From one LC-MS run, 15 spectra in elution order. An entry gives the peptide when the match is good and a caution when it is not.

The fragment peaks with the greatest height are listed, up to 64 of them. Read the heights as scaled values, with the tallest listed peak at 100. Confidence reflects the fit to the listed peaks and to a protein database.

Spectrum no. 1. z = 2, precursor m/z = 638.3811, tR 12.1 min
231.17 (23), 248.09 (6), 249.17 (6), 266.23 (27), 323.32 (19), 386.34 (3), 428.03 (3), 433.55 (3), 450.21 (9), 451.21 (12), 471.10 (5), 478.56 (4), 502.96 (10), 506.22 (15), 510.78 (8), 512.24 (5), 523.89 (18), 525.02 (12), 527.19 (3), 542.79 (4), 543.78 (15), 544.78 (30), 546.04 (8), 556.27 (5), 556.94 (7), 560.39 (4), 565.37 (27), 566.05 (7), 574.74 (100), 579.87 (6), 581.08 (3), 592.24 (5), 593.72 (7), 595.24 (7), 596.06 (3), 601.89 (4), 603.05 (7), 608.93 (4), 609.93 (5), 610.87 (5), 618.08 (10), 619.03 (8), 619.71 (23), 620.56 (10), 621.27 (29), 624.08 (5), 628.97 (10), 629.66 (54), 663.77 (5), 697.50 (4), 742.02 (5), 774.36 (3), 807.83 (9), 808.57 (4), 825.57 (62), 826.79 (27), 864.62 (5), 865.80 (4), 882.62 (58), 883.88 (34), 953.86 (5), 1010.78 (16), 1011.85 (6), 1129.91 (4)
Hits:
  KHK[Carbamidomethyl]PPKVQEK: 75%
What each peak is:
| m/z | ion |
|---|---|
| 825.57 | y7+ |
| 1010.78 | y8+ |
| 506.22 | y8++ |
| 574.74 | y9++ |
| 266.23 | b2+ |
| 451.21 | b3+ |
| 323.32 | b5++ |
| 386.34 | y3-H2O+ |
| 808.57 | y7-NH3+ |
| 248.09 | b2-H2O+ |
| 249.17 | b2-NH3+ |
| 565.37 | b9++ or y9-H2O++ |
| 629.66 | precursor-H2O++ |
| 1011.85 | y8+ iso1 |

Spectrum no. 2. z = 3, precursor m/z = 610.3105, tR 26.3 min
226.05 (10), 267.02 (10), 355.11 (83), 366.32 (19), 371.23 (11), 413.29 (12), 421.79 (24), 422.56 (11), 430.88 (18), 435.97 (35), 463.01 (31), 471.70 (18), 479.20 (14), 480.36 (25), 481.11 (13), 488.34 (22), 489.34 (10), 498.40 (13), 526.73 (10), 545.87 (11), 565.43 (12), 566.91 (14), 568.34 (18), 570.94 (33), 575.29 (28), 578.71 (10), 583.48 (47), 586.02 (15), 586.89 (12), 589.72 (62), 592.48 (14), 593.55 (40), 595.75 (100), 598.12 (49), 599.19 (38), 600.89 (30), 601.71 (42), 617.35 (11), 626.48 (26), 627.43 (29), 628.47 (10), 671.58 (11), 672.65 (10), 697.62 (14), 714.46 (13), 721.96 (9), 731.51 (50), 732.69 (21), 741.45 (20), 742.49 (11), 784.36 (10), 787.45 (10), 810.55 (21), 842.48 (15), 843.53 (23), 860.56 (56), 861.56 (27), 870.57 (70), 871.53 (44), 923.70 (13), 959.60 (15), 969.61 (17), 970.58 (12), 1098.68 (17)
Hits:
  VRELENEVENEQK[Carbamidomethyl]R: 70%
What each peak is:
| m/z | ion |
|---|---|
| 488.34 | y3+ |
| 617.35 | y4+ |
| 731.51 | y5+ |
| 366.32 | y5++ |
| 860.56 | y6+ |
| 430.88 | y6++ |
| 959.60 | y7+ |
| 601.71 | y9++ |
| 787.45 | y12++ |
| 498.40 | b4+ |
| 627.43 | b5+ |
| 741.45 | b6+ |
| 870.57 | b7+ |
| 435.97 | b7++ |
| 969.61 | b8+ |
| 1098.68 | b9+ |
| 671.58 | b11++ |
| 842.48 | y6-H2O+ |
| 843.53 | y6-NH3+ |
| 598.12 | b10-H2O++ |
| 480.36 | y7++ or b4-H2O+ |
| 628.47 | b5+ iso1 |
| 732.69 | y5+ iso1 |
| 742.49 | b6+ iso1 |
| 861.56 | y6+ iso1 |
| 871.53 | b7+ iso1 |
| 970.58 | b8+ iso1 |

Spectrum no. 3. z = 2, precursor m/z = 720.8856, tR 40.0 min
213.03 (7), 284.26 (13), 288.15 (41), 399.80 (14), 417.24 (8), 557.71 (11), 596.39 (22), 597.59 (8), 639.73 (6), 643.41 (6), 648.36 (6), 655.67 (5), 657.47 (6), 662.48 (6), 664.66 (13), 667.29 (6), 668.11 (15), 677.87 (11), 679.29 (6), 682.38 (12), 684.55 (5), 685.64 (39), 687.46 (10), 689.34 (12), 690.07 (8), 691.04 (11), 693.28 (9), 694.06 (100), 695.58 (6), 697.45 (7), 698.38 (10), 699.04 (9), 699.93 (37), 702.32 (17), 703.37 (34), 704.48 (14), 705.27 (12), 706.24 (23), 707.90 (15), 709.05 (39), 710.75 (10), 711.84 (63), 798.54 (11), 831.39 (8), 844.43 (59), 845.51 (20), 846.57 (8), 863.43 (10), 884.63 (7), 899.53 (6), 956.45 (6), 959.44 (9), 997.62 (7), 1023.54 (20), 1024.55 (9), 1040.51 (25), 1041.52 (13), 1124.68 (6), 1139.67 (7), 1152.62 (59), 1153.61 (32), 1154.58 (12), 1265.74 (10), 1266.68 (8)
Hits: no confident match

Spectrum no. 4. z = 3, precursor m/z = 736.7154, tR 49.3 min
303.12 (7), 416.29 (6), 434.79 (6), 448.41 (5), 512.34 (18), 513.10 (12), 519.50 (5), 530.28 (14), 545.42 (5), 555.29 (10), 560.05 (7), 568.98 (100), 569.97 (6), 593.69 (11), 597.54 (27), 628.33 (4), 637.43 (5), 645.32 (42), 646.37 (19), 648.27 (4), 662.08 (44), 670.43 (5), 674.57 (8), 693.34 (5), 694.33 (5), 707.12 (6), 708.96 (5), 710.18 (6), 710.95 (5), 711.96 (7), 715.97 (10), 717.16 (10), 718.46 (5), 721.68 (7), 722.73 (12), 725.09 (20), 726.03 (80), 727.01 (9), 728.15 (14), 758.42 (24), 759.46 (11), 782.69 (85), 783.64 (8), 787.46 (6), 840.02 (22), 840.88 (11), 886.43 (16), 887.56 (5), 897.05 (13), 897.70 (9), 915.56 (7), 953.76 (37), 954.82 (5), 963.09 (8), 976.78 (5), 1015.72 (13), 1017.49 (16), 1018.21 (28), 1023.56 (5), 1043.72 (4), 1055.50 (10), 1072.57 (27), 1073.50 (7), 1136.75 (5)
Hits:
  [Carbamidomethyl]-KKHADSVAELGEQIDNLQR: 50%
  KKH[Carbamidomethyl]ADSVAELGEQIDNLQR: 10%
  KK[Carbamidomethyl]HADSVAELGEQIDNLQR: 5%
  K[Carbamidomethyl]KHADSVAELGEQIDNLQR: 5%
Too few site-determining ions to place the modification firmly.
What each peak is (top candidate):
| m/z | ion |
|---|---|
| 303.12 | y2+ |
| 416.29 | y3+ |
| 530.28 | y4+ |
| 645.32 | y5+ |
| 758.42 | y6+ |
| 886.43 | y7+ |
| 1072.57 | y9+ |
| 593.69 | y10++ |
| 693.34 | y12++ |
| 637.43 | b5+ |
| 1023.56 | b9+ |
| 1136.75 | b10+ |
| 568.98 | b10++ |
| 597.54 | b11++ |
| 662.08 | b12++ |
| 726.03 | b13++ |
| 782.69 | b14++ |
| 840.02 | b15++ |
| 897.05 | b16++ |
| 953.76 | b17++ |
| 1017.49 | b18++ |
| 628.33 | y5-NH3+ |
| 1055.50 | y9-NH3+ |
| 512.34 | b9++ or y4-H2O+ |
| 646.37 | y5+ iso1 |
| 759.46 | y6+ iso1 |
| 887.56 | y7+ iso1 |
| 1073.50 | y9+ iso1 |

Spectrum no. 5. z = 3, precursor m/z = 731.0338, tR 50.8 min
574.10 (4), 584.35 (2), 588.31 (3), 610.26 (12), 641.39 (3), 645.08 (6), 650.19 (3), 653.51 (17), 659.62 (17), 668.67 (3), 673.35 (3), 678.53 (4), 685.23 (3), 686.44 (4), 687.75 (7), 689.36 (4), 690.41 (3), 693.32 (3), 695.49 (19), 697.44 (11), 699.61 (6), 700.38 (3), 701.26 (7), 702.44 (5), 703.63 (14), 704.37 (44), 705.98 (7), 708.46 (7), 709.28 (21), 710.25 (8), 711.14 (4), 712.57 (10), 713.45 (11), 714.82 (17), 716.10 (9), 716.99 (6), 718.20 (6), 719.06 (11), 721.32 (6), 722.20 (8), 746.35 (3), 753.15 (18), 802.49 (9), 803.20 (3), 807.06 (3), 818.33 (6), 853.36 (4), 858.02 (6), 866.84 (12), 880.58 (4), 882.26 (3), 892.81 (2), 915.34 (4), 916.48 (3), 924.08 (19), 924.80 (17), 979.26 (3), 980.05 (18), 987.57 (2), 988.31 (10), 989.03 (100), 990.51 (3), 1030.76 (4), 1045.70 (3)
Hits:
  TLEDQVSELKTKEEEQQR picked at isotope +1: 80%
What each peak is:
| m/z | ion |
|---|---|
| 689.36 | y5+ |
| 818.33 | y6+ |
| 709.28 | y11++ |
| 753.15 | y12++ |
| 802.49 | y13++ |
| 866.84 | y14++ |
| 924.08 | y15++ |
| 659.62 | y16+++ |
| 686.44 | b6+ |

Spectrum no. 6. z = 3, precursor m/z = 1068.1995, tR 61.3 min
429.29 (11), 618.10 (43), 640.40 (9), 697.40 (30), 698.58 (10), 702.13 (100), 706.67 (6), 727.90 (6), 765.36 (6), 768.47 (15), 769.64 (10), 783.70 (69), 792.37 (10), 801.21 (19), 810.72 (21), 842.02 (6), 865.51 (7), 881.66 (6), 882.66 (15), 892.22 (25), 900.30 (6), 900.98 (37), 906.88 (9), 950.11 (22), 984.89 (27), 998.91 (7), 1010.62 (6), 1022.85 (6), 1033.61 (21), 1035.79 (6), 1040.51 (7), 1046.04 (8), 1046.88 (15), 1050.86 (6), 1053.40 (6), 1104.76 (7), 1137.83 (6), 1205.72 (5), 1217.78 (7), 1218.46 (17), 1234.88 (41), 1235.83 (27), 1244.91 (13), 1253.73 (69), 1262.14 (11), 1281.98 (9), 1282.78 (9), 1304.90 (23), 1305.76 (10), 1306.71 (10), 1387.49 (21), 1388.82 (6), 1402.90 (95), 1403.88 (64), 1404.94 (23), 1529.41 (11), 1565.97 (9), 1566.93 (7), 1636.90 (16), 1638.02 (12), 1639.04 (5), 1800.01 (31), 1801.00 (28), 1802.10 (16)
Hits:
  FSASSTVSSHITVSSSAYPAPQQ[Deamidated]LAGPNPGQK: 40%
  FSASSTVSSHITVSSSAYPAPQ[Deamidated]QLAGPNPGQK: 5%
Too few site-determining ions to place the modification firmly.
What each peak is (top candidate):
| m/z | ion |
|---|---|
| 429.29 | y4+ |
| 640.40 | y6+ |
| 697.40 | y7+ |
| 768.47 | y8+ |
| 881.66 | y9+ |
| 1010.62 | y10+ |
| 1306.71 | y13+ |
| 1403.88 | y14+ |
| 906.88 | y18++ |
| 950.11 | y19++ |
| 1262.14 | y25++ |
| 842.02 | y25+++ |
| 1104.76 | b11+ |
| 1205.72 | b12+ |
| 1304.90 | b13+ |
| 1565.97 | b16+ |
| 783.70 | b16++ |
| 1636.90 | b17+ |
| 1800.01 | b18+ |
| 984.89 | b20++ |
| 1218.46 | b24++ |
| 1253.73 | b25++ |
| 1217.78 | y12-H2O+ |
| 1244.91 | b25-H2O++ |
| 698.58 | y7+ iso1 |
| 1305.76 | b13+ iso1 |
| 1404.94 | y14+ iso1 |
| 1801.00 | b18+ iso1 |

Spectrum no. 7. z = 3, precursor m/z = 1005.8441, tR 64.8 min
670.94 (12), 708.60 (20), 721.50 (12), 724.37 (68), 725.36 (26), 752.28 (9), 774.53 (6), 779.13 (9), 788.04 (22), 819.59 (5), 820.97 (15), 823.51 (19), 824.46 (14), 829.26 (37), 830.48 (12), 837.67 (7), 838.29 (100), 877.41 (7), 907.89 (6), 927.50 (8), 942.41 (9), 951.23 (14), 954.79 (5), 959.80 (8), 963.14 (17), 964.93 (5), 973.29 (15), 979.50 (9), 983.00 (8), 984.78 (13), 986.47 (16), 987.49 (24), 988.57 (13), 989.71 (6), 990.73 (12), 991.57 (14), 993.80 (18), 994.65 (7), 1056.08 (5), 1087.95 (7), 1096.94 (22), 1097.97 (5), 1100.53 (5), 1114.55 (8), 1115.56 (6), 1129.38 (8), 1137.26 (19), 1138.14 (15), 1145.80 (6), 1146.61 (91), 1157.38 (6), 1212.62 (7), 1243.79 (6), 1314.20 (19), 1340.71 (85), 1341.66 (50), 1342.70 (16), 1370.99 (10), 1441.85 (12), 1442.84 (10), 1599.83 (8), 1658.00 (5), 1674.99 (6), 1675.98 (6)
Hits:
  KFIWTNHKFN[Deamidated]VSATPEQYVPYSTTR: 55%
  KFIWTN[Deamidated]HKFNVSATPEQYVPYSTTR: 30%
Too few site-determining ions to place the modification firmly.
Protein match: NADH dehydrogenase [ubiquinone] 1 alpha subcomplex subunit 12 (Ndufa12, Q7TMF3)
Protein's organism: Mus musculus
What each peak is (top candidate):
| m/z | ion |
|---|---|
| 724.37 | y6+ |
| 823.51 | y7+ |
| 986.47 | y8+ |
| 1114.55 | y9+ |
| 1243.79 | y10+ |
| 1340.71 | y11+ |
| 670.94 | y11++ |
| 1441.85 | y12+ |
| 721.50 | y12++ |
| 1599.83 | y14+ |
| 1314.20 | y22++ |
| 927.50 | b7+ |
| 752.28 | b12++ |
| 788.04 | b13++ |
| 1675.98 | b14+ |
| 838.29 | b14++ |
| 1096.94 | b18++ |
| 1146.61 | b19++ |
| 779.13 | b13-H2O++ |
| 1658.00 | b14-H2O+ |
| 1370.99 | y23++ or b23++ |
| 725.36 | y6+ iso1 |
| 1115.56 | y9+ iso1 |
| 1341.66 | y11+ iso1 |
| 1442.84 | y12+ iso1 |

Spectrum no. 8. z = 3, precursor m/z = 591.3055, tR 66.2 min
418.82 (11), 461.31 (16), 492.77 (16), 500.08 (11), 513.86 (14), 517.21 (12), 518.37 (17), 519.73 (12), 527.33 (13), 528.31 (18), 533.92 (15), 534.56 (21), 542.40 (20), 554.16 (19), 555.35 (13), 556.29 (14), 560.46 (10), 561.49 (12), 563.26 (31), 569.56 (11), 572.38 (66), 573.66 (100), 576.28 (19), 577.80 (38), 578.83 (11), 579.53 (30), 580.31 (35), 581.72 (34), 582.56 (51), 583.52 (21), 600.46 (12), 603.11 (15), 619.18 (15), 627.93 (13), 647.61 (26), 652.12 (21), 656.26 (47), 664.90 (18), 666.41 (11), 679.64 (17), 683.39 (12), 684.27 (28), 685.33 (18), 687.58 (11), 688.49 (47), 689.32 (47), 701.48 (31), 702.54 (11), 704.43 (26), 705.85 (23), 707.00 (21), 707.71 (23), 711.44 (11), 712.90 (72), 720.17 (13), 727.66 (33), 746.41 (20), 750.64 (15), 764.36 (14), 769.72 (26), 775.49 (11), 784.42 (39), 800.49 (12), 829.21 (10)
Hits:
  [Carbamidomethyl]-NKTFLC[Carbamidomethyl]YVVEVQSK: 25%
  NK[Carbamidomethyl]TFLC[Carbamidomethyl]YVVEVQSK: 15%
Too few site-determining ions to place the modification firmly.
What each peak is (top candidate):
| m/z | ion |
|---|---|
| 461.31 | y4+ |
| 689.32 | y6+ |
| 556.29 | y9++ |
| 492.77 | b7++ |
| 542.40 | b8++ |
| 656.26 | b10++ |
| 705.85 | b11++ |

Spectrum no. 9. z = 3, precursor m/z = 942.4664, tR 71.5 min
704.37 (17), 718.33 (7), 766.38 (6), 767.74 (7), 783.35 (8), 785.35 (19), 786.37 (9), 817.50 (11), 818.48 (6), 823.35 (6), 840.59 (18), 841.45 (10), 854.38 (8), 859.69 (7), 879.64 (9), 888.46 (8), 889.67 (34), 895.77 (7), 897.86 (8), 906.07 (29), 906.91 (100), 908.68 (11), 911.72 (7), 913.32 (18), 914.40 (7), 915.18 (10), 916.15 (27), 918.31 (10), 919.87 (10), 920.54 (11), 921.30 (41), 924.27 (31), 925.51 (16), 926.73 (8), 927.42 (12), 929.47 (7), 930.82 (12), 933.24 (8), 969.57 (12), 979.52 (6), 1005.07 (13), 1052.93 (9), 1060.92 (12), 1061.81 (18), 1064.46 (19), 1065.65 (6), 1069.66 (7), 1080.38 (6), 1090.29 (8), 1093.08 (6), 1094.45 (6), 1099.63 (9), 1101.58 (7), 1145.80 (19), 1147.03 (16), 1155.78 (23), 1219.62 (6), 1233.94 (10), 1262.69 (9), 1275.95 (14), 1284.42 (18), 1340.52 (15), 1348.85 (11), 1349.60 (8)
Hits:
  KEFEMSNLQ[Deamidated]SKIEDEQALGMQLQK: 40%
  KEFEMSNLQSKIEDEQ[Deamidated]ALGMQLQK: 20%
  KEFEMSN[Deamidated]LQSKIEDEQALGMQLQK: 15%
  KEFEMSNLQSKIEDEQALGMQLQK picked at isotope +1: 10%
What each peak is (top candidate):
| m/z | ion |
|---|---|
| 704.37 | y6+ |
| 817.50 | y7+ |
| 888.46 | y8+ |
| 859.69 | y15++ |
| 924.27 | y16++ |
| 1349.60 | y23++ |
| 979.52 | b8+ |
| 783.35 | b13++ |
| 969.57 | b16++ |
| 1005.07 | b17++ |
| 1061.81 | b18++ |
| 1155.78 | b20++ |
| 1219.62 | b21++ |
| 818.48 | y7+ iso1 |

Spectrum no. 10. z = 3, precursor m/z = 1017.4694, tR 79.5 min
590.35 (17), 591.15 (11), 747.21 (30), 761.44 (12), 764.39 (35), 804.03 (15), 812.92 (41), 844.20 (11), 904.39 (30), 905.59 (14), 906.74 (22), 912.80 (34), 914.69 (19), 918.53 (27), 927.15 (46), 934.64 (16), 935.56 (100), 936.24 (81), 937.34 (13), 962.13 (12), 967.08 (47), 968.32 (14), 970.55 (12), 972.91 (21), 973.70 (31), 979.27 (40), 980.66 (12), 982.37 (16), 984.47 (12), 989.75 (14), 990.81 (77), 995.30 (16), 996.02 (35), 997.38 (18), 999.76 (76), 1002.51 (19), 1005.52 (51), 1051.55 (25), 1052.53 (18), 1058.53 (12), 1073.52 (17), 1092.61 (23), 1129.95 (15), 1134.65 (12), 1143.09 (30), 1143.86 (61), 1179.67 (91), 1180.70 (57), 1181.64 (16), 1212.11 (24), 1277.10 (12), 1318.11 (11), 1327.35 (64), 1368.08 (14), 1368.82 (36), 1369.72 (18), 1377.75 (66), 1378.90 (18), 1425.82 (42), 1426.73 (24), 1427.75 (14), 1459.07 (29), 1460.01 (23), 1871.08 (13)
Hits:
  HTGDDRKTPSESNSPSSSSLSTLSDSANGK picked at isotope +1: 55%
What each peak is:
| m/z | ion |
|---|---|
| 1092.61 | y11+ |
| 1179.67 | y12+ |
| 590.35 | y12++ |
| 812.92 | y17++ |
| 1377.75 | y27++ |
| 1425.82 | b13+ |
| 1871.08 | b18+ |
| 936.24 | b18++ |
| 1129.95 | b22++ |
| 804.03 | y17-H2O++ |
| 927.15 | b18-H2O++ |
| 970.55 | b19-H2O++ |
| 980.66 | a9+ |
| 979.27 | y10+ or b19++ |
| 1180.70 | y12+ iso1 |
| 1426.73 | b13+ iso1 |

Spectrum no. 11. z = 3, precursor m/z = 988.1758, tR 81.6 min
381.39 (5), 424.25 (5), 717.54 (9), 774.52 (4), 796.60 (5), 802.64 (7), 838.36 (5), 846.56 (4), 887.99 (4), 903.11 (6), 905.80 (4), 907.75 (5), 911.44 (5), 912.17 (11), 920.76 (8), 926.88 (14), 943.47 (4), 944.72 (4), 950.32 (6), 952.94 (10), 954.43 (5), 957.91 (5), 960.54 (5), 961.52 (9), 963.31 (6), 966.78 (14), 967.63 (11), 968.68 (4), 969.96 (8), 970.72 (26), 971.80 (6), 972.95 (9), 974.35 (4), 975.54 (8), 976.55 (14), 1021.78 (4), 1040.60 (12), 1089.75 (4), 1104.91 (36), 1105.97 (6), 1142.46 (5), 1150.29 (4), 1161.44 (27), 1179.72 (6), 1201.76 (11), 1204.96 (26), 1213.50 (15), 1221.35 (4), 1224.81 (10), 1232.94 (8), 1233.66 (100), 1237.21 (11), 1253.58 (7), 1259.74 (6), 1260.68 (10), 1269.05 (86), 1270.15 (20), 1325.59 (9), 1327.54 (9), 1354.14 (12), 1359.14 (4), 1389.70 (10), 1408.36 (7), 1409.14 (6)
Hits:
  LAAGLAGSLEEQM[Oxidation]AGLRQQ[Deamidated]EQNIINYK: 20%
  LAAGLAGSLEEQM[Oxidation]AGLRQQEQN[Deamidated]IINYK: 20%
  LAAGLAGSLEEQ[Deamidated]M[Oxidation]AGLRQQEQNIINYK: 15%
  LAAGLAGSLEEQM[Oxidation]AGLRQ[Deamidated]QEQNIINYK: 15%
Too few site-determining ions to place the modification firmly.
What each peak is (top candidate):
| m/z | ion |
|---|---|
| 424.25 | y3+ |
| 838.36 | y14++ |
| 912.17 | y15++ |
| 1040.60 | y17++ |
| 1104.91 | y18++ |
| 1161.44 | y19++ |
| 1233.66 | y21++ |
| 1269.05 | y22++ |
| 1325.59 | y23++ |
| 1354.14 | y24++ |
| 1389.70 | y25++ |
| 926.88 | y25+++ |
| 1213.50 | b23++ |
| 1327.54 | b25++ |
| 1224.81 | y21-H2O++ |

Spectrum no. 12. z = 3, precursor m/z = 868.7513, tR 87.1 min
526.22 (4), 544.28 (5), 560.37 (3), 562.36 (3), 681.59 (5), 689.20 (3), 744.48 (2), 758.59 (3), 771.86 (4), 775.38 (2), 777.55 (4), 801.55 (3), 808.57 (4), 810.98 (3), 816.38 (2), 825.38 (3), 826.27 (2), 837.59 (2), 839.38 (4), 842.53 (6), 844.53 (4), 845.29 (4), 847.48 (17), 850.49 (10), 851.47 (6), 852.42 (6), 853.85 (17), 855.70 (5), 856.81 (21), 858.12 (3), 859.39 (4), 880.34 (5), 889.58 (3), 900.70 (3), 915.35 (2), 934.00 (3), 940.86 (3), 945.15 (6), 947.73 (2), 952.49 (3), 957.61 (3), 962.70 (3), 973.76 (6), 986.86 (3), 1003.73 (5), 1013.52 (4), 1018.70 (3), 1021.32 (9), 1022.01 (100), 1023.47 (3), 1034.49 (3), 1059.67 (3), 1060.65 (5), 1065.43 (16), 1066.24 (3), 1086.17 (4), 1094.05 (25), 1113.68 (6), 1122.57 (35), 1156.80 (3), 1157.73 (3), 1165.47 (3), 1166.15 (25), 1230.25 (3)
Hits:
  SGESGGSPGEASILDELKTDLQ[Deamidated]GEAR: 25%
What each peak is:
| m/z | ion |
|---|---|
| 1022.01 | y19++ |
| 1065.43 | y20++ |
| 1094.05 | y21++ |
| 1122.57 | y22++ |
| 1166.15 | y23++ |
| 562.36 | b7+ |

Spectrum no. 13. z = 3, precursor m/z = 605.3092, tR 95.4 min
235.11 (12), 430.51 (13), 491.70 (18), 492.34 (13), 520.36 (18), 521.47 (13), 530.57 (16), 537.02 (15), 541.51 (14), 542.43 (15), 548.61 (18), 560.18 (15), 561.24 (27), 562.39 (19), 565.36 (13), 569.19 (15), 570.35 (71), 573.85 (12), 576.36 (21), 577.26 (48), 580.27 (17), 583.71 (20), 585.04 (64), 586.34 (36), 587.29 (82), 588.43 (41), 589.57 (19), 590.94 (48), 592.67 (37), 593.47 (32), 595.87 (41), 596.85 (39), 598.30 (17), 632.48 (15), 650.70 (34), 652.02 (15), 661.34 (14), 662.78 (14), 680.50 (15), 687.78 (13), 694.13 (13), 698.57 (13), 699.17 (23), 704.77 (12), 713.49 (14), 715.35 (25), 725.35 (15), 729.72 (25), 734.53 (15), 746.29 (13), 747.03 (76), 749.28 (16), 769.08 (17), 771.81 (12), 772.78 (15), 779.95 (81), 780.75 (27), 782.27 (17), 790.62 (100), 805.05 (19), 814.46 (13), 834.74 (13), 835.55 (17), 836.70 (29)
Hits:
  SFSPLEK[Carbamyl]FGQNFLEK: 85%
Share of listed intensity explained: 20%
Bonds covered: 8 of 14
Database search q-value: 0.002
Protein match: Sarcalumenin (Srl, Q7TQ48)
Protein's organism: Mus musculus
What each peak is:
| m/z | ion |
|---|---|
| 835.55 | y7+ |
| 491.70 | y8++ |
| 577.26 | y9++ |
| 698.57 | y11++ |
| 747.03 | y12++ |
| 790.62 | y13++ |
| 235.11 | b2+ |
| 661.34 | b6+ |
| 713.49 | b12++ |
| 834.74 | b14++ |

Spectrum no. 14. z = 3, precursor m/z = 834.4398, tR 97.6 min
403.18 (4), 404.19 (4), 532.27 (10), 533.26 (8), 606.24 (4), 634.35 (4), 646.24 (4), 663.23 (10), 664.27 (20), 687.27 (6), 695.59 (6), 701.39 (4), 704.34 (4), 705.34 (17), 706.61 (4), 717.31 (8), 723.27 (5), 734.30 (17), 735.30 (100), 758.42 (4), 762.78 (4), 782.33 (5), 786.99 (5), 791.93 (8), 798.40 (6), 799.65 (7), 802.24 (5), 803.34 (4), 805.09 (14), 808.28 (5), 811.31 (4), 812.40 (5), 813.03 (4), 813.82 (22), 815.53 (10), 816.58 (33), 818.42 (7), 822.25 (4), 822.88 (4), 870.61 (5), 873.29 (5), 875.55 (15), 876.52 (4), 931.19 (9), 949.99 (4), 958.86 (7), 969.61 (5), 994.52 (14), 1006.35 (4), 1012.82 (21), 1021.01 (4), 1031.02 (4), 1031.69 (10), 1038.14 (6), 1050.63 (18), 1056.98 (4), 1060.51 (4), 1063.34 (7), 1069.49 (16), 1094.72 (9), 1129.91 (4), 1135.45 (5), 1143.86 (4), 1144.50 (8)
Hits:
  ELTGLGN[Deamidated]ALKNPFGNVGLLMGEAGK: 40%
  ELTGLGNALKN[Deamidated]PFGNVGLLMGEAGK: 20%
  ELTGLGNALKNPFGN[Deamidated]VGLLMGEAGK: 20%
Too few site-determining ions to place the modification firmly.
What each peak is (top candidate):
| m/z | ion |
|---|---|
| 404.19 | y4+ |
| 705.34 | y7+ |
| 818.42 | y8+ |
| 875.55 | y9+ |
| 816.58 | y16++ |
| 994.52 | y20++ |
| 813.82 | b16++ |
| 1021.01 | b20++ |
| 805.09 | b16-H2O++ |
| 876.52 | y9+ iso1 |

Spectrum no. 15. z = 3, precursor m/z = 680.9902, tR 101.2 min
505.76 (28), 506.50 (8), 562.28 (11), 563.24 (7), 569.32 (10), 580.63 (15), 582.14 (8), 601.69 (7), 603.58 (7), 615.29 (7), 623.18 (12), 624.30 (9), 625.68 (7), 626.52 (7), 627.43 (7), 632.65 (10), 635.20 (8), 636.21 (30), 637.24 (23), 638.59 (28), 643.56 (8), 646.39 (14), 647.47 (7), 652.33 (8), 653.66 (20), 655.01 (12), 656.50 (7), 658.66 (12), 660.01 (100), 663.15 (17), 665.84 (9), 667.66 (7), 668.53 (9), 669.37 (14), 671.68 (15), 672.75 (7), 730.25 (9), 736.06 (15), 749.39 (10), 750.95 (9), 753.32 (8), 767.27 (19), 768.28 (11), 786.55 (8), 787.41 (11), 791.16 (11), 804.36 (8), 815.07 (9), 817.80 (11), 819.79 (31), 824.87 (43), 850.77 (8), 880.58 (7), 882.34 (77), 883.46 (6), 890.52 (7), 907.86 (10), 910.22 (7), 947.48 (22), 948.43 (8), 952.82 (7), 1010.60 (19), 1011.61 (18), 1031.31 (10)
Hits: no confident match

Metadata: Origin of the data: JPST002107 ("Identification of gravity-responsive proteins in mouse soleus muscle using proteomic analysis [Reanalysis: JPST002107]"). The sample material stems from Mus musculus. Proteomic study of mouse soleus muscle under altered gravity (spaceflight, hypergravity and hindlimb unloading) to find gravity-responsive proteins linked to muscle and bone loss. Muscles from male C57BL/6J mice were analysed against matched controls, and soluble and insoluble protein fractions appear to have been measured separately. Digestion enzyme: trypsin. Fragmentation: CID; instrument: LTQ Orbitrap Elite. Fragment m/z values are accurate only to about 0.5.